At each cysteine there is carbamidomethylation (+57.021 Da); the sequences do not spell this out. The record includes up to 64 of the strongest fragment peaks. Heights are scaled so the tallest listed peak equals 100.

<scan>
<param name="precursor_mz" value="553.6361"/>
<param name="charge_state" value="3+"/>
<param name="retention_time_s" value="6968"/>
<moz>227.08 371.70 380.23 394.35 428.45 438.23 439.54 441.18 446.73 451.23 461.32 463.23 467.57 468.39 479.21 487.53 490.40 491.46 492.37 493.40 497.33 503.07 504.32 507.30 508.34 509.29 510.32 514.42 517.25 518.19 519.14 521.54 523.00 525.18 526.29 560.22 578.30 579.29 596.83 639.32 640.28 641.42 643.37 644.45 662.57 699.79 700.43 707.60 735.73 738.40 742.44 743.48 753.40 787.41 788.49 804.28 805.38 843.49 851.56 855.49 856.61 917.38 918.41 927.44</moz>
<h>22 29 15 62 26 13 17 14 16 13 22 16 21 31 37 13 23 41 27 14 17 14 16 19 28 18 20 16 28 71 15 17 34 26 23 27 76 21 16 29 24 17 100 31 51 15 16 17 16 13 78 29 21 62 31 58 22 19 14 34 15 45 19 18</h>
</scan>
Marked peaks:
428.45: y7++
451.23: a4+
479.21: b4+
560.22: b5-H2O+
578.30: b5+
579.29: b5+ isotope
639.32: b11++
643.37: y5+
644.45: y5+ isotope
742.44: y6+
743.48: y6+ isotope
804.28: b7+
805.38: b7+ isotope
855.49: y7+
856.61: y7+ isotope
917.38: b8+
918.41: b8+ isotope
Assignment: VSEYVPEIVNFVQK[+8.0142] 0.75; or anything else 0.25
Measured neutral mass: 1657.886 Da

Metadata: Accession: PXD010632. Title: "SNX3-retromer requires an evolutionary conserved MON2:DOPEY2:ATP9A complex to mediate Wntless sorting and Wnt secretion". Derived from Homo sapiens. Sample conditions: strain: RPE-1; material: cell lysate; extract: GFP nanotrap immunoprecipitation; silac channels: GFP (light), GFP-SNX3 (medium), GFP-SNX12 (heavy). Protease: trypsin. The spectra come from LTQ Orbitrap Velos, and fragmentation was by CID. MS2 resolution: low (0.5 m/z tolerance).